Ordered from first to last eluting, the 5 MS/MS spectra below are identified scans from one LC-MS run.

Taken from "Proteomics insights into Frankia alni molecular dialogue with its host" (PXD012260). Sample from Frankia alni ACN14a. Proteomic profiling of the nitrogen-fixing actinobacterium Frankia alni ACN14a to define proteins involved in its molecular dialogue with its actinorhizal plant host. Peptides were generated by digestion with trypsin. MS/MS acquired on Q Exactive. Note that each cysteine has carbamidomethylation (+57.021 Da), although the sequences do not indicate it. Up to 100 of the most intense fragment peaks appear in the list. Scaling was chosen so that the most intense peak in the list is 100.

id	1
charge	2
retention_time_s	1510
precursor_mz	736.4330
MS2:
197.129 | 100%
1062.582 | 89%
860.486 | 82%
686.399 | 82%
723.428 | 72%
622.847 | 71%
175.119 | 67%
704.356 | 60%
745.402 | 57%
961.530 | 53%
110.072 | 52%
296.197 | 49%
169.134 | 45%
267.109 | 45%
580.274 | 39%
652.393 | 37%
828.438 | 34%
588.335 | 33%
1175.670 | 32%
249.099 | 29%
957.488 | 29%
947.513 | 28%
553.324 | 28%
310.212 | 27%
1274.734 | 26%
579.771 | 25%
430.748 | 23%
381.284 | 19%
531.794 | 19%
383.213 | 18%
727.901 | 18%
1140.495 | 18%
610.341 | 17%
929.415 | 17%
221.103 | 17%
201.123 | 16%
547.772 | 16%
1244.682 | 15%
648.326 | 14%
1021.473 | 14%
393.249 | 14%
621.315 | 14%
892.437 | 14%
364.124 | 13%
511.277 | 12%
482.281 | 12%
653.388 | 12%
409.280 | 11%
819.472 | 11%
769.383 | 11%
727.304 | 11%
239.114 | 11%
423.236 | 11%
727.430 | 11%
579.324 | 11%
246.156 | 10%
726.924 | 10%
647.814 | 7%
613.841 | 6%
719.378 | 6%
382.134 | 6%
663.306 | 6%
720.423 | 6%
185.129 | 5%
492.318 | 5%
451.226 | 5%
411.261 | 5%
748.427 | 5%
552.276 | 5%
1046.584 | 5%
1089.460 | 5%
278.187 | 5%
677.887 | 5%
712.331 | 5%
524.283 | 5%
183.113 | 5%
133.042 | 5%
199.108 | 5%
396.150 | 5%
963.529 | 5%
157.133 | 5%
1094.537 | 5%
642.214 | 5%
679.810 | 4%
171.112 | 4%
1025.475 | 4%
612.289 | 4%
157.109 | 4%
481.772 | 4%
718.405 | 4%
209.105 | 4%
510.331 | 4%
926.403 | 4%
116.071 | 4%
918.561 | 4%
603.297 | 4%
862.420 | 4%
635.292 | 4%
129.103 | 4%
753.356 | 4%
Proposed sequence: VPVITTHAVAVHAR at M+1
Estimated probability: 0.99
Runners-up: none in contention
PTMs: none
Backbone bonds with an ion: 13 of 13
Peak annotations: 197.129 (b2); 1062.582 (y10); 860.486 (y8); 686.399 (y13^2+); 723.428 (y7); 175.119 (y1); 961.530 (y9); 110.072 (immonium H); 296.197 (b3); 169.134 (a2); 652.393 (y6); 588.335 (y11^2+); 1175.670 (y11); 553.324 (y5); 310.212 (int(PVI)); 1274.734 (y12); 430.748 (y8^2+); 381.284 (a4); 531.794 (y10^2+); 383.213 (y3); 221.103 (int(TH-H2O)); 482.281 (y4); 409.280 (b4); 819.472 (b8); 239.114 (int(TH)); 727.430 (precursor-H2O^2+ isotope); 579.324 (y11-H2O^2+); 246.156 (y2); 726.924 (precursor-H2O^2+); 492.318 (b5-H2O); 411.261 (int(PVIT)); 748.427 (b7); 278.187 (b3-H2O); 677.887 (y13-NH3^2+); 171.112 (int(AV)); 157.109 (y1-H2O); 209.105 (int(HA)); 510.331 (b5)

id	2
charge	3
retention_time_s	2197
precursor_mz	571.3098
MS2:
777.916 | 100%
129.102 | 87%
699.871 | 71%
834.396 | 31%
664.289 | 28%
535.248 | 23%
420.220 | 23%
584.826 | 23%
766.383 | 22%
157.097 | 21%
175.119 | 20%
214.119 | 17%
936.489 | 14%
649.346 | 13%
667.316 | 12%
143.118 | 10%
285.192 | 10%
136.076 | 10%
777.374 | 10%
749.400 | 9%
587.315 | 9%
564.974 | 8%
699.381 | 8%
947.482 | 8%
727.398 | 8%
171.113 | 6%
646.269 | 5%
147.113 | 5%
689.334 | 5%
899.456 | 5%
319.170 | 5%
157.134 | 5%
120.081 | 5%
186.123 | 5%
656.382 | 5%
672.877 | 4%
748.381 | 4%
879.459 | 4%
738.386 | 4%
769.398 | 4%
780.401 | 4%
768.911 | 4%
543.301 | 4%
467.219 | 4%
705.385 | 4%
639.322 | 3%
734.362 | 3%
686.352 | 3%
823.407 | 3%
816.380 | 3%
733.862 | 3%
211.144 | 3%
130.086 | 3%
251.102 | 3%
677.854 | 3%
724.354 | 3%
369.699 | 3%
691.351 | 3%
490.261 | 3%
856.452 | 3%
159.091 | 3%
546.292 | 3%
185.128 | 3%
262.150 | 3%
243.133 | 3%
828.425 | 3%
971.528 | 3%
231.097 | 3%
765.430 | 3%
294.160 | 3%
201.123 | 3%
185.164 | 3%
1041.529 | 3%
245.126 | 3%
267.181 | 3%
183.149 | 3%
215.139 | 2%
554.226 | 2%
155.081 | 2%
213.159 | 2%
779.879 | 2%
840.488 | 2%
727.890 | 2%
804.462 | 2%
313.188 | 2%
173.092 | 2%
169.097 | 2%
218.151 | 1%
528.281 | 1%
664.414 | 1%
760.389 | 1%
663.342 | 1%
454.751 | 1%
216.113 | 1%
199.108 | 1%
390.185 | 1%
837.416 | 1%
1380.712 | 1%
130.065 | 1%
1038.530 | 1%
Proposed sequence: GVGVTELRAEGAGPLER at M+1
Estimated probability: 0.99
Runners-up: none in contention
PTMs: none
Backbone bonds with an ion: 10 of 16
Peak annotations: 777.916 (y15^2+); 129.102 (a2); 699.871 (y13^2+); 584.826 (y11^2+); 157.097 (b2); 175.119 (y1); 214.119 (b3); 649.346 (y12^2+); 285.192 (a4); 749.400 (y14^2+); 564.974 (precursor-H2O^3+); 699.381 (y7); 899.456 (y9); 186.123 (a3); 769.398 (y15-NH3^2+); 768.911 (b16^2+); 639.322 (b14-NH3^2+); 211.144 (int(PL)); 691.351 (y13-NH3^2+); 243.133 (int(EL)); 828.425 (y8); 231.097 (int(TE)); 201.123 (int(VT)); 183.149 (int(PL-CO)); 215.139 (int(EL-CO)); 155.081 (int(GP)); 313.188 (b4); 528.281 (y10^2+); 760.389 (b16-NH3^2+); 1380.712 (y13-H2O); 1038.530 (y10-NH3)

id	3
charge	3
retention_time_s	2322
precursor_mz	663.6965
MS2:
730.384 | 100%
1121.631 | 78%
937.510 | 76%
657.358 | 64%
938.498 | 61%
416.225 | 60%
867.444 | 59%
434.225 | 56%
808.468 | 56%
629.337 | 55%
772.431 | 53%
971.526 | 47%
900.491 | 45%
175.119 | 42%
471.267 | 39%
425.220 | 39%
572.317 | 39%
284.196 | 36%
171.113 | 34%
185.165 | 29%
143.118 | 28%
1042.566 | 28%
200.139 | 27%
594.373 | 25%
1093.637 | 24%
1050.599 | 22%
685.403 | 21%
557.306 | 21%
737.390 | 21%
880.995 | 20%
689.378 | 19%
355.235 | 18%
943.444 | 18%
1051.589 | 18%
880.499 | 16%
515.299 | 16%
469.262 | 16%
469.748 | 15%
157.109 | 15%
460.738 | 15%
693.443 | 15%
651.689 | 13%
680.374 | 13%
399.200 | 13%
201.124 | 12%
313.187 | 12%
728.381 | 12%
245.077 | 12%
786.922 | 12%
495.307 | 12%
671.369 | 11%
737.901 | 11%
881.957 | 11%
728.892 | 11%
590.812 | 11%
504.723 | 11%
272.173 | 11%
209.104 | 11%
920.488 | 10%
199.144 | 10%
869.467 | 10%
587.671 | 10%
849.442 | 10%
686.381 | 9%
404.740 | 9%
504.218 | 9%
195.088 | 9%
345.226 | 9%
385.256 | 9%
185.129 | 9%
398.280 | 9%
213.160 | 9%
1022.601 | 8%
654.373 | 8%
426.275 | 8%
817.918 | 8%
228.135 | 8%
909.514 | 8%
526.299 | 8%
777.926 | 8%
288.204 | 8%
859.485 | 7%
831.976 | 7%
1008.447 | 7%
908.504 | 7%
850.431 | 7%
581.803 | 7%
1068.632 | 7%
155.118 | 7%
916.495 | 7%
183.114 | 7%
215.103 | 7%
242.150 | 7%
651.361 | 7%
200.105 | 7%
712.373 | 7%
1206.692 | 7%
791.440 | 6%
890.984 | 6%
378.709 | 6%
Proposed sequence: RPAVAVVDELAHTNVPGSR at M+1
Estimated probability: 0.99
Runners-up: none in contention
PTMs: none
Backbone bonds with an ion: 13 of 18
Peak annotations: 730.384 (y7); 1121.631 (b11); 937.510 (b9); 657.358 (precursor-H2O^3+); 416.225 (y4); 867.444 (y8); 434.225 (y8^2+); 808.468 (b8); 629.337 (y6); 175.119 (y1); 425.220 (y8-H2O^2+); 171.113 (int(AV)); 143.118 (int(AV-CO)); 594.373 (b6); 1093.637 (a11); 1050.599 (b10); 737.390 (b14^2+); 515.299 (y5); 469.262 (b9^2+); 469.748 (y9^2+); 157.109 (y1-H2O); 693.443 (b7); 680.374 (b13^2+); 399.200 (y4-NH3); 728.381 (b14-H2O^2+); 245.077 (int(DE)); 786.922 (b15^2+); 495.307 (b5); 671.369 (b13-H2O^2+); 728.892 (b14-NH3^2+); 590.812 (y11^2+); 209.104 (int(AH)); 920.488 (b9-NH3); 199.144 (int(VV)); 849.442 (y8-H2O); 404.740 (b8^2+); 185.129 (int(LA)); 1022.601 (a10); 909.514 (a9); 777.926 (b15-H2O^2+); 850.431 (y8-NH3); 581.803 (y11-H2O^2+); 916.495 (y18^2+); 215.103 (int(VD)); 242.150 (int(AVA)); 200.105 (y4-NH3^2+); 712.373 (y7-H2O); 791.440 (b8-NH3)

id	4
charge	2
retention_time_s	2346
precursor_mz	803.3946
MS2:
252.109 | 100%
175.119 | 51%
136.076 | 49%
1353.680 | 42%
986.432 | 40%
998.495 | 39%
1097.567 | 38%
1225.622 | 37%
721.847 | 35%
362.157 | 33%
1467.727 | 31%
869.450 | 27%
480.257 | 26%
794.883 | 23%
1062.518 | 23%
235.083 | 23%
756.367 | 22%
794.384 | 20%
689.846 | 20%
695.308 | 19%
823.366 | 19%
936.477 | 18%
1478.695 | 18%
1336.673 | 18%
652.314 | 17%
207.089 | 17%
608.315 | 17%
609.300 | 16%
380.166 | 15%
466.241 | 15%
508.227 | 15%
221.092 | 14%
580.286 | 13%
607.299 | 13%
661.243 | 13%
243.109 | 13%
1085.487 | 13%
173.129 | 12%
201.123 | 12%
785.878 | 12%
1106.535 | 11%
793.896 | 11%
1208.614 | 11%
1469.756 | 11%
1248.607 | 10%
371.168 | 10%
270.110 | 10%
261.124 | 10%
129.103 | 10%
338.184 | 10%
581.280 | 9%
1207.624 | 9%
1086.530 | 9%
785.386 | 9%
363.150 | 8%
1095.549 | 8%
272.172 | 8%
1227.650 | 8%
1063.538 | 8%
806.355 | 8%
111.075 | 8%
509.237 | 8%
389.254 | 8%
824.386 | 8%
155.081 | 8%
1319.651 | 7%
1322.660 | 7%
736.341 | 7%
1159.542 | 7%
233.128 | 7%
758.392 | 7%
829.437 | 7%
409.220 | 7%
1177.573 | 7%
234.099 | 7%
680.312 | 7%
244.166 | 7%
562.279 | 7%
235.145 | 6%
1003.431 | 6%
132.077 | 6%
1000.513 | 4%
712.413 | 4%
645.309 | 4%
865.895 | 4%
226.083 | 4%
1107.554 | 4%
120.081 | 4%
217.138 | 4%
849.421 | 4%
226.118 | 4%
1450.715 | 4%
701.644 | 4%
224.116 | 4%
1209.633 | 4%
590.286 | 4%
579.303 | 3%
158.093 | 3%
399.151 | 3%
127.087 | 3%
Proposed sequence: HNQQVELFEAAYR at M+1
Estimated probability: 0.99
Runners-up: none in contention
PTMs: none
Backbone bonds with an ion: 12 of 12
Peak annotations: 252.109 (b2); 175.119 (y1); 136.076 (immonium Y); 1353.680 (y11); 998.495 (y8); 1097.567 (y9); 1225.622 (y10); 362.157 (b3-H2O); 1467.727 (y12); 869.450 (y7); 480.257 (y4); 794.883 (precursor-NH3^2+ isotope); 235.083 (b2-NH3); 756.367 (y6); 794.384 (precursor-NH3^2+); 609.300 (y5); 380.166 (b3); 508.227 (b4); 607.299 (b5); 243.109 (int(NQ)); 793.896 (precursor-H2O^2+); 371.168 (int(NQQ)); 338.184 (y2); 736.341 (b6); 409.220 (y3); 234.099 (b2-H2O); 120.081 (immonium F); 849.421 (b7); 224.116 (a2); 579.303 (a5); 158.093 (y1-NH3)

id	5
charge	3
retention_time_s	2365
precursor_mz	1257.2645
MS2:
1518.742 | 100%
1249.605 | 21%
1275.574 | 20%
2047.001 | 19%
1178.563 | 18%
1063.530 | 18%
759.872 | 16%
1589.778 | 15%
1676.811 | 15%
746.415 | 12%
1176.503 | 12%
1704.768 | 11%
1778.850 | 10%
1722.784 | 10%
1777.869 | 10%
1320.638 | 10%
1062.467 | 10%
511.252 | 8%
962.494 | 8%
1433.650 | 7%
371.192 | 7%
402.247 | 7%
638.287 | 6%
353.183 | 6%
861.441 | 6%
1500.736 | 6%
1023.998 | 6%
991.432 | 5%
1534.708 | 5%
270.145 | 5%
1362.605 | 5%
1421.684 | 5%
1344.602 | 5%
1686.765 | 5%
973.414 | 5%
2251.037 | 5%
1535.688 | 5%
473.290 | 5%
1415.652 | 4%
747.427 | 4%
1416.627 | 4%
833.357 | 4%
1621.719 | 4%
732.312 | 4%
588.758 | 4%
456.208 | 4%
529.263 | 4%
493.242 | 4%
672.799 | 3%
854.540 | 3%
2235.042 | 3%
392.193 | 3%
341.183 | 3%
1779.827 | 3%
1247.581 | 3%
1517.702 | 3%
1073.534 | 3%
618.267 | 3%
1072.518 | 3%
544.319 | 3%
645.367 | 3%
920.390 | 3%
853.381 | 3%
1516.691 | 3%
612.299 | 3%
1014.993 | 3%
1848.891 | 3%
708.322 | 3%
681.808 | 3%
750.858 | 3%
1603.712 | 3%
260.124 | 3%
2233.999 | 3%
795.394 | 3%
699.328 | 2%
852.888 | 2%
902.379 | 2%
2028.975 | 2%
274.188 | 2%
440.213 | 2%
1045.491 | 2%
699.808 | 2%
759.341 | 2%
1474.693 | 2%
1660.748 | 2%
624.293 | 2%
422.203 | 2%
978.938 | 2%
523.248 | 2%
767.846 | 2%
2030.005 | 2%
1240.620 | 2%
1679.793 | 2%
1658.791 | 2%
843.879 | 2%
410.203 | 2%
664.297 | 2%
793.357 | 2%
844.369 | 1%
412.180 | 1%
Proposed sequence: FFDHANTSAANVSATSTPTATSAPTAADTTDTTAAGAVR at M+1
Estimated probability: 0.99
Runners-up: none in contention
PTMs: none
Backbone bonds with an ion: 31 of 38
Peak annotations: 1518.742 (y16); 1249.605 (y13); 1275.574 (b12); 2047.001 (y22); 1178.563 (y12); 1063.530 (y11); 759.872 (y16^2+); 1589.778 (y17); 1676.811 (y18); 746.415 (y8); 1176.503 (b11); 1704.768 (b17-H2O); 1722.784 (b17); 1777.869 (y19); 1320.638 (y14); 1062.467 (b10); 962.494 (y10); 1433.650 (b14); 371.192 (int(TPTA)); 402.247 (y4); 638.287 (b12^2+); 861.441 (y9); 1500.736 (y16-H2O); 1023.998 (y22^2+); 991.432 (b9); 1534.708 (b15); 270.145 (int(PTA)); 1362.605 (b13); 1421.684 (y15); 1344.602 (b13-H2O); 973.414 (b9-H2O); 2251.037 (b23); 473.290 (y5); 1415.652 (b14-H2O); 1416.627 (b14-NH3); 833.357 (b7); 1621.719 (b16); 732.312 (b6); 588.758 (b11^2+); 456.208 (int(PTAAD)); 529.263 (int(PTATSA)); 672.799 (b13-H2O^2+); 341.183 (int(APTA)); 1247.581 (a12); 1517.702 (b15-H2O isotope); 618.267 (b5); 544.319 (y6); 645.367 (y7); 920.390 (b8); 853.381 (b17-NH3^2+); 1516.691 (b15-H2O); 1014.993 (y22-H2O^2+); 1848.891 (y20); 708.322 (b14-H2O^2+); 681.808 (b13^2+); 750.858 (y16-H2O^2+); 1603.712 (b16-H2O); 260.124 (int(TSA)); 2233.999 (b23-NH3); 795.394 (y17^2+); 852.888 (b17-H2O^2+); 902.379 (b8-H2O); 2028.975 (y22-H2O); 274.188 (y2); 759.341 (b15-NH3^2+); 767.846 (b15^2+); 1658.791 (y18-H2O)